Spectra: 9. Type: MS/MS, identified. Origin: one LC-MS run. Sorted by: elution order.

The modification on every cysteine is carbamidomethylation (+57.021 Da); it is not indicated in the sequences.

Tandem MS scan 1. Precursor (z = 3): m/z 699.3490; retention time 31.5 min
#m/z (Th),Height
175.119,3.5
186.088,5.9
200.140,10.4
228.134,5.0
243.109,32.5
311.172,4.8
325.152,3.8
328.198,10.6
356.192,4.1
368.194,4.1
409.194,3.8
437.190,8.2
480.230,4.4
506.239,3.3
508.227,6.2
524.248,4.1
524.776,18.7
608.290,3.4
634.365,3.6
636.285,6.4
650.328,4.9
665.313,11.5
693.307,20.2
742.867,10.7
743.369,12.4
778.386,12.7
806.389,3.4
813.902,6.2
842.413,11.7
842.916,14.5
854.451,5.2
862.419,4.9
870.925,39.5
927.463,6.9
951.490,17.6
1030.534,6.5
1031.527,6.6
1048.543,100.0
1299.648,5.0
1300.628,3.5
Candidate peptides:
1) GANLGGAAGQGGHPPGYTSLASR, high, 99%
Mods: none
Share of listed intensity explained: 79%
Bonds covered: 10 of 22
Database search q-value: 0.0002
Annotated peaks:
175.119  y1
186.088  internal-AN
200.140  internal-NL-CO
228.134  internal-NL
243.109  b3
328.198  a4
356.192  b4
524.248  b7-NH3
524.776  y10^2
650.328  y13^2
742.867  y15^2
743.369  y15^2 iso1
778.386  y16^2
813.902  y17^2
842.413  y18^2
842.916  y18^2 iso1
862.419  y19-NH3^2
870.925  y19^2
927.463  y20^2
951.490  y9
1030.534  y10-H2O
1031.527  y10-NH3
1048.543  y10
1299.648  y13

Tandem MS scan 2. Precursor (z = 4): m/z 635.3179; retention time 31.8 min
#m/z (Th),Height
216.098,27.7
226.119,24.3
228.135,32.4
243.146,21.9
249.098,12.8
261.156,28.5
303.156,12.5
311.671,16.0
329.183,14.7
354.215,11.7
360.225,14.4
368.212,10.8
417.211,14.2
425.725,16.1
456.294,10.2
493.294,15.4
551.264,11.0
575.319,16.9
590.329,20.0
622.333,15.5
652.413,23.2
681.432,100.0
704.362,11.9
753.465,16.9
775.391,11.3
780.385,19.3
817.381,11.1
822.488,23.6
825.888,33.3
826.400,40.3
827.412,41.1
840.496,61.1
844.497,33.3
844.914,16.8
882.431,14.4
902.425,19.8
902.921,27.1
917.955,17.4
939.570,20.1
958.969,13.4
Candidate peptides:
1) KVQHELDEAEERADIAESQVNK, high, 99%
Mods: none
Share of listed intensity explained: 42%
Bonds covered: 11 of 21
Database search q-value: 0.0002
Annotated peaks:
243.146  y2-H2O
261.156  y2
303.156  b5-NH3^2
311.671  b5^2
360.225  y3
368.212  b6^2
417.211  b7-NH3^2
425.725  b7^2
493.294  b4
575.319  y5
622.333  b5
704.362  y6
775.391  y7
780.385  y14^2
817.381  b14-NH3^2
825.888  b14^2
844.914  y15^2
882.431  b15^2
902.425  y16^2
902.921  y16^2 iso1
917.955  b16^2
958.969  y17^2

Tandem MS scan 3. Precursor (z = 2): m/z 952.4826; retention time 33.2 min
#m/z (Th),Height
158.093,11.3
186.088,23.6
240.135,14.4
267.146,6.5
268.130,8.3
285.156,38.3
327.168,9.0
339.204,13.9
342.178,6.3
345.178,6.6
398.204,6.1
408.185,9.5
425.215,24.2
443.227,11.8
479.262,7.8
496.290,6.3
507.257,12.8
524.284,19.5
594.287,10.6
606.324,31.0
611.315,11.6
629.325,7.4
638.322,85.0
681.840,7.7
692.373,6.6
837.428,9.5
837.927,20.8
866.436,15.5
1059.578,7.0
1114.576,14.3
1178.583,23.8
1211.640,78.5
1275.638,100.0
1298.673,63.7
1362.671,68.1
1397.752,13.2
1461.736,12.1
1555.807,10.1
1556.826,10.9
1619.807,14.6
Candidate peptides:
1) NAVGTVSPPSQSSGVIM[Oxidation]TR, high, 99%
Mods: oxidation on M17
Share of listed intensity explained: 81%
Bonds covered: 9 of 18
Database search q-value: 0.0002
Annotated peaks:
158.093  a2
186.088  b2
267.146  b3-H2O
268.130  b3-NH3
285.156  b3
342.178  b4
345.178  internal-GTVS
425.215  b5-H2O
443.227  b5
524.284  b6-H2O
606.324  y12-CH4SO^2
611.315  b7-H2O
629.325  b7
638.322  y12^2
681.840  y13^2
692.373  y6
866.436  y8
1178.583  y11
1211.640  y12-CH4SO
1275.638  y12
1298.673  y13-CH4SO
1362.671  y13
1461.736  y14
1555.807  y16-CH4SO
1619.807  y16

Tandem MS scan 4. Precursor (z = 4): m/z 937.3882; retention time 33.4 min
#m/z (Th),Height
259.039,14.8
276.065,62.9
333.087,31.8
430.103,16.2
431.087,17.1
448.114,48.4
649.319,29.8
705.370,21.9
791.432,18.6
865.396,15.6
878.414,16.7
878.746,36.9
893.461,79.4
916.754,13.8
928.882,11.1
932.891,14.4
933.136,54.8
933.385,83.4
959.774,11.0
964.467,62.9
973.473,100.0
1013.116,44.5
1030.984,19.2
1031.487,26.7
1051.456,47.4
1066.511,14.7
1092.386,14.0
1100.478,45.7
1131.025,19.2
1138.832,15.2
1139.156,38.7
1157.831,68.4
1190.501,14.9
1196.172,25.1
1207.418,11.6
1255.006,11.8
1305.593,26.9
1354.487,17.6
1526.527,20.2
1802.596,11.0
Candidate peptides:
1) CDGDFDCEDRTDEADCPVKRPEDVCGPTQFR, high, 99%
Mods: only the fixed ones
Share of listed intensity explained: 84%
Bonds covered: 18 of 30
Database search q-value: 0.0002
Annotated peaks:
276.065  b2
333.087  b3
430.103  b4-H2O
448.114  b4
649.319  y16^3
705.370  y6
865.396  y7
878.414  y22^3
878.746  y22^3 iso1
893.461  y15^2
916.754  y23^3
932.891  parent-H2O^4
933.136  parent-NH3^4
933.385  parent-NH3^4 iso1
959.774  y24^3
964.467  y8
973.473  y16^2
1013.116  y25^3
1030.984  y17^2
1031.487  y17^2 iso1
1051.456  y26^3
1066.511  y18^2
1100.478  y27^3
1131.025  y19^2
1138.832  y28^3
1157.831  y29^3
1196.172  y30^3
1305.593  y11

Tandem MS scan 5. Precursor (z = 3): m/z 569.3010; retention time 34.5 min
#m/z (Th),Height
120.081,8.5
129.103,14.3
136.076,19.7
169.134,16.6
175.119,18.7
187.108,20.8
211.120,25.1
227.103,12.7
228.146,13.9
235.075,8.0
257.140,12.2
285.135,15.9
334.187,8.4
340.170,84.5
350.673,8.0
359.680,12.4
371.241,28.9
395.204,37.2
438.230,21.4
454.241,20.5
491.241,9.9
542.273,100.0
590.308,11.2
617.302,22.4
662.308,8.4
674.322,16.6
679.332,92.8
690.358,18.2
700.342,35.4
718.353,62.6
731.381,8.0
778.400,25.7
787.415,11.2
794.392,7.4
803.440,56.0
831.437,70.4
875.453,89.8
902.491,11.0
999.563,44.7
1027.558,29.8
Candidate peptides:
1) ARPEYTLPVHFYGR, high, 99%
Mods: none
Share of listed intensity explained: 86%
Bonds covered: 10 of 13
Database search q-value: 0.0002
Annotated peaks:
120.081  immonium F
136.076  immonium Y
175.119  y1
211.120  b2-NH3
227.103  internal-PE
228.146  b2
257.140  internal-HF-CO
285.135  internal-HF
334.187  internal-PVH
340.170  y5^2
350.673  b6-H2O^2
359.680  b6^2
395.204  y3
438.230  y7^2
454.241  b4
542.273  y4
617.302  b5
662.308  y5-NH3
679.332  y5
690.358  a6
700.342  b6-H2O
718.353  b6
778.400  y6
803.440  a7
831.437  b7
875.453  y7
999.563  a9
1027.558  b9

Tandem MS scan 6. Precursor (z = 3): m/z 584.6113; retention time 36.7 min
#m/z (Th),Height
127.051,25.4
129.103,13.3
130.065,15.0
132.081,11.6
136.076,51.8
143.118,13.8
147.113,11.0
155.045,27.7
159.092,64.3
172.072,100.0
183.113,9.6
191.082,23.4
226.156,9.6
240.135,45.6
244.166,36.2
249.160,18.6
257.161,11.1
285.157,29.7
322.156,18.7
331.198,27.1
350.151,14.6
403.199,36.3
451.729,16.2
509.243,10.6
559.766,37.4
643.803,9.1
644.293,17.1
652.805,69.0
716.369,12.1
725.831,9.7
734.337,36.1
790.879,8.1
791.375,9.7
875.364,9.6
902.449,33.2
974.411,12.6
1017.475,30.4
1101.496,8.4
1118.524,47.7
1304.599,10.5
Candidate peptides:
1) GNLYWTDWNRDSPK, high, 99%
Mods: none
Share of listed intensity explained: 77%
Bonds covered: 10 of 13
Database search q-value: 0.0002
Annotated peaks:
129.103  y1-H2O
136.076  immonium Y
147.113  y1
155.045  b2-NH3
159.092  immonium W
172.072  b2
226.156  y2-H2O
244.166  y2
257.161  a3
285.157  b3
322.156  internal-YW-CO
331.198  y3
350.151  internal-YW
451.729  y7^2
509.243  y8^2
559.766  y9^2
643.803  y10-H2O^2
644.293  y10-NH3^2
652.805  y10^2
716.369  y6
734.337  y11^2
790.879  y12^2
791.375  y12^2 iso1
902.449  y7
1017.475  y8
1101.496  y9-NH3
1118.524  y9
1304.599  y10

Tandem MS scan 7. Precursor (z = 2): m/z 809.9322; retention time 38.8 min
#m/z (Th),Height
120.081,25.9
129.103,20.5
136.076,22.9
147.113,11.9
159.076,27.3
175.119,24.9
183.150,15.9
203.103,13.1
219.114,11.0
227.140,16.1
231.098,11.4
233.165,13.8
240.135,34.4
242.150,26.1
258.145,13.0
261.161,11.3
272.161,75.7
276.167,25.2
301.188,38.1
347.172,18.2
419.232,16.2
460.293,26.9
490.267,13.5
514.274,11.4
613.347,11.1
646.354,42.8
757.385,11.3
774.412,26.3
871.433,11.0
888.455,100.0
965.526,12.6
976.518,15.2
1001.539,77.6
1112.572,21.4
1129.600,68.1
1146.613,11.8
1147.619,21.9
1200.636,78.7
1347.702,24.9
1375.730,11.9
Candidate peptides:
1) SALFAQLNQGEAITR, high, 99%
Mods: none
Share of listed intensity explained: 73%
Bonds covered: 11 of 14
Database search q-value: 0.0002
Annotated peaks:
120.081  immonium F
159.076  b2
175.119  y1
219.114  internal-FA
233.165  internal-LF-CO
242.150  internal-QL
261.161  internal-LF
272.161  b3
276.167  y2
347.172  internal-FAQ
419.232  b4
460.293  y4
490.267  b5
646.354  y6
757.385  y7-NH3
774.412  y7
871.433  y8-NH3
888.455  y8
1001.539  y9
1112.572  y10-NH3
1129.600  y10
1200.636  y11
1347.702  y12

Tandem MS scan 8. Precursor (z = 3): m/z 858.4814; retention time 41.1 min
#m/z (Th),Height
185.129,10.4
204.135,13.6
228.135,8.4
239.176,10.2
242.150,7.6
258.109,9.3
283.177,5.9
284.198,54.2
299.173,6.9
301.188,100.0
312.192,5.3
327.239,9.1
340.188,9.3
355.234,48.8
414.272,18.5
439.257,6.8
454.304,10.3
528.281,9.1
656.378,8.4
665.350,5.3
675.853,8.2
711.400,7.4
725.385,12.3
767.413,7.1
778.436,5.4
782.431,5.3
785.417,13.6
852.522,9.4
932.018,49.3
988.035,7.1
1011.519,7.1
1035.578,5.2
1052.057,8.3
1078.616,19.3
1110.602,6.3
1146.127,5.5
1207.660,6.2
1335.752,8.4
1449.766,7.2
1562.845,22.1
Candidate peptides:
1) AVLAVQEPPSFVKEPEPLEVLPGK, fairly high, 90%
Mods: none
Share of listed intensity explained: 78%
Bonds covered: 11 of 23
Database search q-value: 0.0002
Annotated peaks:
185.129  internal-LA
204.135  y2
228.135  internal-VQ
258.109  internal-QE
283.177  y3-H2O
284.198  b3
299.173  internal-AVQ
301.188  y3
327.239  a4
340.188  internal-EPL
355.234  b4
414.272  y4
439.257  internal-PLEV
454.304  b5
528.281  internal-PPSFV
656.378  internal-PPSFVK
665.350  internal-PEPLEV
711.400  b7
852.522  y8
932.018  y17^2
988.035  y18-NH3^2
1052.057  y19-NH3^2
1078.616  y10
1207.660  y11
1335.752  y12

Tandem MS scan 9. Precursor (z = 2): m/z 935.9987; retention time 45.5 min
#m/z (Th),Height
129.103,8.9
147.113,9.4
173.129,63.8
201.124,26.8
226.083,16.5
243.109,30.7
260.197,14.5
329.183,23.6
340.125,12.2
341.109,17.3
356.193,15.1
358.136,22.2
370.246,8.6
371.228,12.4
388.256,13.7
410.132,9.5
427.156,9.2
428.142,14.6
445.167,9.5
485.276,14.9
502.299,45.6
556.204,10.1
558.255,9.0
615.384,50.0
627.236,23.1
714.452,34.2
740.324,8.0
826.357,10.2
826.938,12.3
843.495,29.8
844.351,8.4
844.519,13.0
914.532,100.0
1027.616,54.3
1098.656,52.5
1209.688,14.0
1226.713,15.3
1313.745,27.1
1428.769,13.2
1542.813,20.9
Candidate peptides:
1) SIQNDSQAIAEVLNQLK, high, 99%
Mods: none
Share of listed intensity explained: 83%
Bonds covered: 15 of 16
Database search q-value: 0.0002
Annotated peaks:
129.103  y1-H2O
147.113  y1
173.129  a2
201.124  b2
243.109  internal-QN
260.197  y2
329.183  b3
356.193  internal-IQN
358.136  internal-QND
370.246  y3-H2O
371.228  y3-NH3
388.256  y3
445.167  internal-QNDS
485.276  y4-NH3
502.299  y4
558.255  b5
615.384  y5
714.452  y6
826.938  y15-H2O^2
843.495  y7
914.532  y8
1027.616  y9
1098.656  y10
1209.688  y11-NH3
1226.713  y11
1313.745  y12
1428.769  y13
1542.813  y14

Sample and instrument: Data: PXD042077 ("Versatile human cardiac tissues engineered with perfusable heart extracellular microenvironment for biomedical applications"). Species of origin: Sus scrofa domesticus. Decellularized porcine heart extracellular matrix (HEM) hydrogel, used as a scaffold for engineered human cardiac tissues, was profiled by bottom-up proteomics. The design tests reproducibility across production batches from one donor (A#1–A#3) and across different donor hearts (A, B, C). Sample conditions: material: decellularized heart extracellular matrix hydrogel. Protease for the digest: trypsin. Run on Q Exactive HF, fragmented with HCD.